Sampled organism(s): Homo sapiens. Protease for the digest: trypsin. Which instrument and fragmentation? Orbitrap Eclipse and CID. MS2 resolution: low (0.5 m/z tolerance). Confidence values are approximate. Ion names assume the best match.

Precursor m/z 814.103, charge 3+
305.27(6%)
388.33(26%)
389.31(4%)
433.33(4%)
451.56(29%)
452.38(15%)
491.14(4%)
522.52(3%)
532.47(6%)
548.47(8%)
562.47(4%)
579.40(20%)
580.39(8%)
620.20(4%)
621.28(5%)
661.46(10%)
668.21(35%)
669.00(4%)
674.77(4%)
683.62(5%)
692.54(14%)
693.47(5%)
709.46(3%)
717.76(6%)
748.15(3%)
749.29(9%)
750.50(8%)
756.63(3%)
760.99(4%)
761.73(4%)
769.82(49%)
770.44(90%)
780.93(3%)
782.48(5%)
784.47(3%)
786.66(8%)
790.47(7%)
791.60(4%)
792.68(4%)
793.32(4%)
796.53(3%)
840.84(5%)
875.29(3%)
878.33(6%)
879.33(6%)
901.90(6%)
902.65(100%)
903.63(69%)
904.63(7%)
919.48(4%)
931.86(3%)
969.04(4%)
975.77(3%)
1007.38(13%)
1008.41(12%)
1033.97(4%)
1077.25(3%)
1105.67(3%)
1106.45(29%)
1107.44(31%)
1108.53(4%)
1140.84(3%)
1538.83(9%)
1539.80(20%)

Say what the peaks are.
y2 (579.40); y3 (692.54); y5 (902.65); y6++ (668.21); y7++ (717.76); y11++ (975.77); b2 (305.27); b4 (491.14); b5 (620.20); b6 (749.29); b7 (878.33); b8 (1007.38); b9 (1106.45); b10 (1538.83); b10++ (769.82); y1-H2O (433.33); y2-NH3 (562.47); b10-H2O++ (760.99); y2 isotope (580.39); y3 isotope (693.47); y5 isotope (903.63)

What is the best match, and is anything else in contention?
(+42.01)-MMADEEEEVK(+304.21)PILQK(+304.21)
Probability: 99%

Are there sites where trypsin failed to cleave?
No, none.

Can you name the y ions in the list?
y2, y3, y5, y6, y7 and y11.